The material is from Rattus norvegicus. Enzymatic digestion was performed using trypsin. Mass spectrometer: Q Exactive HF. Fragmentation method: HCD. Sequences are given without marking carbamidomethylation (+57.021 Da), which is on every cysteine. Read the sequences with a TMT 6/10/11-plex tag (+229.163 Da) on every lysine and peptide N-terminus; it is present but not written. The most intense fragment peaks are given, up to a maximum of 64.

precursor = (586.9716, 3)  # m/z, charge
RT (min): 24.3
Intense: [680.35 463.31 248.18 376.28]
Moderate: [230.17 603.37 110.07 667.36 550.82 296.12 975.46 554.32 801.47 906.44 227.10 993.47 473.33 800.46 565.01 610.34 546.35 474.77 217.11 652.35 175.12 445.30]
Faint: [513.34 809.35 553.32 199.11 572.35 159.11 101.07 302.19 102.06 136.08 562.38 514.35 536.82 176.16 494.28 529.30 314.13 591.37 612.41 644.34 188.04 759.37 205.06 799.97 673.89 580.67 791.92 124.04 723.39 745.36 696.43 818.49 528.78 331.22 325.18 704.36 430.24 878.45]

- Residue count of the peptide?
  Its length is 12 residues.

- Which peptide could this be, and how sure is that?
  TYGEPESVGM[Oxidation]SK (near certain)

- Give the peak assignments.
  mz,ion
376.28,y1
463.31,y2
610.34,y3
667.36,y4
331.22,b1
494.28,b2
680.35,b4
906.44,b6
993.47,b7
445.30,y2-H2O
546.35,y3-CH4SO
603.37,y4-CH4SO
325.18,y4-H2O²⁺
975.46,b7-H2O
652.35,a4
878.45,a6
296.12,int. PES-H2O
314.13,int. PES
102.06,imm. E
136.08,imm. Y
230.17,intact tag